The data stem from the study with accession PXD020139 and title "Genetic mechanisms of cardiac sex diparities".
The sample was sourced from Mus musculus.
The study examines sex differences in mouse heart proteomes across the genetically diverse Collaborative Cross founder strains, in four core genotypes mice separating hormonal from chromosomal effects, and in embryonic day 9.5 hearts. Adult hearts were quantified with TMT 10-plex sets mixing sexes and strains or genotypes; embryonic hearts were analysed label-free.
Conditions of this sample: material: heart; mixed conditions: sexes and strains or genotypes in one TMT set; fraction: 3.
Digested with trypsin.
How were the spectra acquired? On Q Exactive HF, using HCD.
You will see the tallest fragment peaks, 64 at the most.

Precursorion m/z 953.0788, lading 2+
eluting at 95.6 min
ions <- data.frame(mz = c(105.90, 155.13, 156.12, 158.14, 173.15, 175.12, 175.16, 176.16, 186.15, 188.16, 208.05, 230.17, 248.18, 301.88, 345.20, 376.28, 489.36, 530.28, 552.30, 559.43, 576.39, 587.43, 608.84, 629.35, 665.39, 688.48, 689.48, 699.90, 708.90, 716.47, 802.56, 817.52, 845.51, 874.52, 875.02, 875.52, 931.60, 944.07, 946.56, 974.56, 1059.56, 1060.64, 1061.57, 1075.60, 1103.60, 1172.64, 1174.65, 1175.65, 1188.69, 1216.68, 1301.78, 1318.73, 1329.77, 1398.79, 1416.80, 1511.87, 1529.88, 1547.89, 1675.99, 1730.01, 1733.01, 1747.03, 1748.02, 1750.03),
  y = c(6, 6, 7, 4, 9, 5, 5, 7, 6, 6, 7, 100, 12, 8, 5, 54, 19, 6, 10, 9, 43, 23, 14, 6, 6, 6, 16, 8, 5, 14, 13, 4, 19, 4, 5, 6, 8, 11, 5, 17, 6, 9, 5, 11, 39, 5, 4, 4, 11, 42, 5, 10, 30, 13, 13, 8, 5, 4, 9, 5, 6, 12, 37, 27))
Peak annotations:
* 376.28 = y1 +K(tmt)
* 489.36 = y2 +L
* 576.39 = y3 +S
* 689.48 = y4 +I
* 802.56 = y5 +L
* 931.60 = y6 +E
* 1060.64 = y7 +E
* 1318.73 = y9 +EE
* 587.43 = b1 +(tmt)-K(tmt)
* 716.47 = b2 +E
* 845.51 = b3 +E
* 974.56 = b4 +E
* 1103.60 = b5 +E
* 552.30 = b5 2+
* 1216.68 = b6 +L
* 608.84 = b6 2+
* 1329.77 = b7 +I
* 665.39 = b7 2+
* 1416.80 = b8 +S
* 708.90 = b8 2+
* 1529.88 = b9 +L
* 1398.79 = b8-H2O
* 699.90 = b8-H2O 2+
* 1511.87 = b9-H2O
* 559.43 = a1
* 688.48 = a2
* 817.52 = a3
* 946.56 = a4
* 1075.60 = a5
* 1188.69 = a6
* 1301.78 = a7
* 944.07 = prec-H2O 2+
* 230.17 = tag ion
Top candidate: (tmt)-K(tmt)EEEELISLK(tmt)
Match probability: 99%
Alternatives: none close
Calculated monoisotopic mass: 1904.1439 Da; Cleavages seen: 9 of 9; From protein: Troponin T, cardiac muscle (Tnnt2, P50752); Organism: Mus musculus; Precursor neutral mass: 1904.143 Da